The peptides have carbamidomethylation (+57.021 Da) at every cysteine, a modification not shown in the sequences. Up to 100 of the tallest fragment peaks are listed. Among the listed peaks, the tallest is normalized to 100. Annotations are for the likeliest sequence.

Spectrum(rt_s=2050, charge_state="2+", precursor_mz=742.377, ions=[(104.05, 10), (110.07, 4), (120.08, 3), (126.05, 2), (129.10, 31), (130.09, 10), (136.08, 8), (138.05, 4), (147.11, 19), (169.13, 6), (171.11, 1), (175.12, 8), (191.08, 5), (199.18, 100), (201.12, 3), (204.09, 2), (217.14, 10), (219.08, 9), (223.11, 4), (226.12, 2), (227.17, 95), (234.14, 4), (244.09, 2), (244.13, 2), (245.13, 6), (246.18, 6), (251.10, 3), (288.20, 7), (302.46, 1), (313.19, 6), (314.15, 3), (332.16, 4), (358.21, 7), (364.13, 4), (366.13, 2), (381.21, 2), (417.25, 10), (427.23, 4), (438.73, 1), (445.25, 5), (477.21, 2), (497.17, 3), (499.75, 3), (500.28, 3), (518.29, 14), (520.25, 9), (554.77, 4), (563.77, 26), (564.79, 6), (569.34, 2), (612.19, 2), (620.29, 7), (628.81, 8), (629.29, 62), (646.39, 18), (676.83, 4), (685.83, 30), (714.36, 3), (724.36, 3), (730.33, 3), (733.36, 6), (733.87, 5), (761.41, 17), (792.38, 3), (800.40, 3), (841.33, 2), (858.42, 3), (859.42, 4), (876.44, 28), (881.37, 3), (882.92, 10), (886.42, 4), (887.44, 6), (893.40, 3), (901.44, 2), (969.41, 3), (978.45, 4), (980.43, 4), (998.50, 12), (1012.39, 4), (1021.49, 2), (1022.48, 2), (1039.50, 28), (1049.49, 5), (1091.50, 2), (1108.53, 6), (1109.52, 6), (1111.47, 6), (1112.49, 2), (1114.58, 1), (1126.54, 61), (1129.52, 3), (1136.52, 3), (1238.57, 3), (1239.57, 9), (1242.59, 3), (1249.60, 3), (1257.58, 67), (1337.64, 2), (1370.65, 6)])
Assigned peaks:
y1+ 147.11
y2+ 246.18
y4+ 417.25
y5+ 518.29
y6+ 646.39
y7+ 761.41
y7++ 381.21
y8+ 876.44
y8++ 438.73
y9+ 1039.50
y9++ 520.25
y10+ 1126.54
y10++ 563.77
y11+ 1257.58
y11++ 629.29
y12+ 1370.65
y12++ 685.83
b2+ 227.17
b3+ 358.21
b4+ 445.25
b11+ 1238.57
b12+ 1337.64
y1-H2O+ 129.10
y1-NH3+ 130.09
y5-H2O+ 500.28
y8-H2O+ 858.42
y8-NH3+ 859.42
y9-H2O+ 1021.49
y9-NH3+ 1022.48
y10-H2O+ 1108.53
y10-H2O++ 554.77
y11-H2O+ 1239.57
y11-H2O++ 620.29
y12-H2O++ 676.83
b4-H2O+ 427.23
b9-H2O+ 1049.49
a2+ 199.18
internal MS-CO 191.08
internal LM-CO 217.14
internal MS 219.08
internal SY-CO 223.11
internal DK 244.13
internal LM 245.13
internal SY 251.10
internal LMS-H2O 314.15
internal LMS 332.16
internal SYD 366.13
internal MSYD 497.17
imm M 104.05
imm Y 136.08
What it could be:
1. ILMSYDDKTGNVK 0.99
Explained intensity: 80%
Bonds covered: 11 of 12
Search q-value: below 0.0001
Neutral mass: 1482.739 Da
Order taken from the database: G10-N11

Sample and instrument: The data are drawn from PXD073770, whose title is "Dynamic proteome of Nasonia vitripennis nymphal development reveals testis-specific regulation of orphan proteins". Sample: Nasonia vitripennis. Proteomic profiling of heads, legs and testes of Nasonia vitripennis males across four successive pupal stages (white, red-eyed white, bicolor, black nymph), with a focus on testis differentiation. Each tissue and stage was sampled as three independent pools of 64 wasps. Enzymatic digestion was performed using trypsin. What were the spectra measured on? Q Exactive HF.